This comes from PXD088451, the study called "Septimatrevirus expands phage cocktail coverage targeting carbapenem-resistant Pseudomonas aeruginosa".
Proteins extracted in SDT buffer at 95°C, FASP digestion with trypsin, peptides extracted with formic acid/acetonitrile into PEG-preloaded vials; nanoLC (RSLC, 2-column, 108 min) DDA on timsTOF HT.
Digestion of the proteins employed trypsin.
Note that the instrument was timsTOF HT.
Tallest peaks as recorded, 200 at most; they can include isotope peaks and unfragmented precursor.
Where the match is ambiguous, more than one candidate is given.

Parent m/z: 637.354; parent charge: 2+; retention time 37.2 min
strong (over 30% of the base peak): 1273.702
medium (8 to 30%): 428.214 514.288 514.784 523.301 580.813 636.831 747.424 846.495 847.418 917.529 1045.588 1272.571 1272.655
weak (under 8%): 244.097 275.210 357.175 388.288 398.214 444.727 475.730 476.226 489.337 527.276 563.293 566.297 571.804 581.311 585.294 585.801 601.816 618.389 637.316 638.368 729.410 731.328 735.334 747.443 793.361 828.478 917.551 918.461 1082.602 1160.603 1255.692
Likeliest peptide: LDQAVEETIKK (firm, 99%)
Chemical formula: C55H96N14O20; Theoretical neutral mass: 1272.6925 Da; Backbone bonds with an ion: 9 of 10; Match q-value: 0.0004
Marked peaks: 275.210 (y2); 357.175 (b3); 388.288 (y3); 428.214 (b4); 489.337 (y4); 514.288 (y9-H2O++); 514.784 (y9-NH3++); 523.301 (y9++); 527.276 (b5); 571.804 (y10-H2O++); 580.813 (y10++); 581.311 (y10++ M+1); 618.389 (y5); 729.410 (y6-H2O); 747.424 (y6); 828.478 (y7-H2O); 846.495 (y7); 917.529 (y8); 1045.588 (y9); 1160.603 (y10); 1273.702 (prec)